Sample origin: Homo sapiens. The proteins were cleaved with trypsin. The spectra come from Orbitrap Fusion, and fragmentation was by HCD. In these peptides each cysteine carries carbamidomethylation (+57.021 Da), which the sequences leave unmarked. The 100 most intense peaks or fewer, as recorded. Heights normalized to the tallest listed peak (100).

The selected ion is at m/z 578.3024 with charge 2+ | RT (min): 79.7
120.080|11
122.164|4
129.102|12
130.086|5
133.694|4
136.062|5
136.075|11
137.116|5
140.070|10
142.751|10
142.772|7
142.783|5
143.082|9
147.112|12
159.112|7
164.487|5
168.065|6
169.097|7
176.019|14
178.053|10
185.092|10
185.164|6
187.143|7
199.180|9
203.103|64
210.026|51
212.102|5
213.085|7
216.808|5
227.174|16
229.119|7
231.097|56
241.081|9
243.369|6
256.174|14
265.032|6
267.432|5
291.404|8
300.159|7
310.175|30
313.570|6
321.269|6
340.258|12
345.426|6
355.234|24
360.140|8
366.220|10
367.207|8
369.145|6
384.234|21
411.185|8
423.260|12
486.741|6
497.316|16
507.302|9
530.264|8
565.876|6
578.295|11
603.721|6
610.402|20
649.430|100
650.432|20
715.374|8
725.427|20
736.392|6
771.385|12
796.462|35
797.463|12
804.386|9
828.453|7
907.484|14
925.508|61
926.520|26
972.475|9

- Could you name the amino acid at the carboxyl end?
  K, that is, lysine.

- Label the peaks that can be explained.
  137.116 [y1-H2O] | 203.103 [a2] | 213.085 [b2-H2O] | 231.097 [b2] | 256.174 [y2] | 355.234 [int(LLQ)] | 360.140 [b3] | 366.220 [y3-H2O] | 367.207 [y3-NH3] | 384.234 [y3] | 497.316 [y4] | 610.402 [y5] | 725.427 [y6] | 796.462 [y7] | 797.463 [y7 13C] | 925.508 [y8]

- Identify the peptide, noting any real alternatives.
  1. TEEADLLQTK(+8): 0.99

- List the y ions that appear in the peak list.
  y2, y3, y4, y5, y6, y7 and y8.

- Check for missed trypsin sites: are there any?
  None.

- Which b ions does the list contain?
  b2 and b3.